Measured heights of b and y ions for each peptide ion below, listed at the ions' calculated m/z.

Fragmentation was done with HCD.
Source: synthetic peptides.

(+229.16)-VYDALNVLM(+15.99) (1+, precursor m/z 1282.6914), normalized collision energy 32
166.0532:100 (y1); 279.1373:300 (y2)
329.2386:1899 (b1); 492.3019:1200 (b2)
607.3289:8301 (b3); 678.3660:5601 (b4)
791.4501:5400 (b5); 905.4930:10000 (b6)
1004.5614:6802 (b7); 1117.6455:2600 (b8)

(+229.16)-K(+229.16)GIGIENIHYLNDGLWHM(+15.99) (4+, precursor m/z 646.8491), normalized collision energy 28
166.0532:2118 (y1); 303.1122:2942 (y2)
474.2941:7881 (b9³⁺); 489.1915:1059 (y3)
528.6485:4470 (b10³⁺); 528.8445:823 (b6²⁺)
566.3432:2588 (b11³⁺); 585.8660:5059 (b7²⁺)
604.3575:1765 (b12³⁺); 642.4080:10000 (b8²⁺)
642.6998:2942 (b13³⁺); 651.2902:1294 (y10²⁺)
659.2970:1412 (y5); 661.7070:2588 (b14³⁺)
699.4017:4470 (b15³⁺); 710.9374:2000 (b9²⁺)
761.4281:2354 (b16³⁺); 774.3239:706 (y6)
888.3669:1647 (y7); 1001.4509:1530 (y8)
1048.5989:823 (b15²⁺); 1164.5143:1647 (y9)

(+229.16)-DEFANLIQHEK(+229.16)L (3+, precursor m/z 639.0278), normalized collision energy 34
345.1971:800 (b1); 378.2343:4600 (y4²⁺)
442.2636:600 (y5²⁺); 474.2397:1000 (b2)
489.3598:4800 (y2); 498.8056:600 (y6²⁺)
618.4024:5801 (y3); 621.3082:2600 (b3)
649.3406:600 (b9²⁺); 692.3453:3000 (b4)
713.8618:800 (b10²⁺); 721.4219:200 (y10²⁺)
755.4613:6802 (y4); 806.3882:10000 (b5)
883.5199:3799 (y5); 892.4908:400 (b11²⁺)
919.4723:6602 (b6); 996.6039:800 (y6)
1032.5563:2600 (b7); 1160.6149:1400 (b8)